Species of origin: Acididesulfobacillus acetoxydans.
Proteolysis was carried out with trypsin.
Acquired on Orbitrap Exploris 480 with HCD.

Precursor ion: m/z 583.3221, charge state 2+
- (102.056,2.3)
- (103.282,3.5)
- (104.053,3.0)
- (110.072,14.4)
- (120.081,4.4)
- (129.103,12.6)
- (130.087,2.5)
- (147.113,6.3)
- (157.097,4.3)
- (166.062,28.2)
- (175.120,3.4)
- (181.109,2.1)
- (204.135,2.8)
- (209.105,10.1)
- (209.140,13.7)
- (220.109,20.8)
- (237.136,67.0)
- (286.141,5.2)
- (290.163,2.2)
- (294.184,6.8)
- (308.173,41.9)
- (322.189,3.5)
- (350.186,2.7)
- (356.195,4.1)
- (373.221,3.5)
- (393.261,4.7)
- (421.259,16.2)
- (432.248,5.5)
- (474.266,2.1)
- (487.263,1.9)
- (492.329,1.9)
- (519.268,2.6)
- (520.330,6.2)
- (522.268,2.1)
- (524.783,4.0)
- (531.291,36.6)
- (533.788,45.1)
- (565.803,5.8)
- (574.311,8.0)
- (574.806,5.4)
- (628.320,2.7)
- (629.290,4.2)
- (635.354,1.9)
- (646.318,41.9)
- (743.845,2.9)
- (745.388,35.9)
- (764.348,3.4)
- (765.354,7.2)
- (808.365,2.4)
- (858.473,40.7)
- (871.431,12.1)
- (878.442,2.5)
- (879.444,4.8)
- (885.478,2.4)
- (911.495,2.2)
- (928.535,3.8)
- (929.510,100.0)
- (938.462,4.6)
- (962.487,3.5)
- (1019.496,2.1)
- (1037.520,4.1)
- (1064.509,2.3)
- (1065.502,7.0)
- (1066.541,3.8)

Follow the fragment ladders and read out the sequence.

A precursor at m/z 583.3221 with charge 2+ means a neutral mass of 1164.630 Da.

Reading the y ions from the C-terminus, with water plus a proton (19.018) as the start:
y1 175.120: +156.102 = R
y3 373.221: +198.101 = a mass that would fit P + T
y4 474.266: +101.045 = T
y5 531.291: +57.025 = G
y6 646.318: +115.027 = a mass that would fit D
y7 745.388: +99.070 = V
y8 858.473: +113.085 = L/I
y9 929.510: +71.037 = A
Last y ion to MH+: 236.13 = a mass that would fit H + V

The b ions, taken from the N-terminus, build up from a proton (1.007):
b2 237.136: +236.129 = a mass that would fit H + V
b3 308.173: +71.037 = A
b4 421.259: +113.086 = L/I
b5 520.330: +99.071 = V
b6 635.354: +115.024 = a mass that would fit D

So far the sequence reads <236.129>ALV<115.024>GT<198.101>R, with masses in place of the unread parts. Any L could be I.

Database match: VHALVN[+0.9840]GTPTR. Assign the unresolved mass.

Gap 236.129 -> VH (236.127)
Gap 115.024 -> N[+0.9840] (115.027)
Gap 198.101 -> PT (198.100)
Calculated mass 1164.625 Da; observed 1164.630 Da.

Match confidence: 99%
Peak labels: {"immonium H": 110.072, "y1": 175.120, "HA-CO internal": 181.109, "HA internal": 209.105, "a2": 209.140, "b2": 237.136, "b3-H2O": 290.163, "b3": 308.173, "HAL internal": 322.189, "y3-NH3": 356.195, "y3": 373.221, "a4": 393.261, "b4": 421.259, "y4": 474.266, "b10-H2O++": 487.263, "a5": 492.329, "b5": 520.330, "y10-H2O++": 524.783, "y5": 531.291, "y10++": 533.788, "precursor-H2O++": 574.311, "precursor-NH3++": 574.806, "y6-NH3": 629.290, "b6": 635.354, "y6": 646.318, "y7": 745.388, "y8": 858.473, "y9-H2O": 911.495, "y9": 929.510}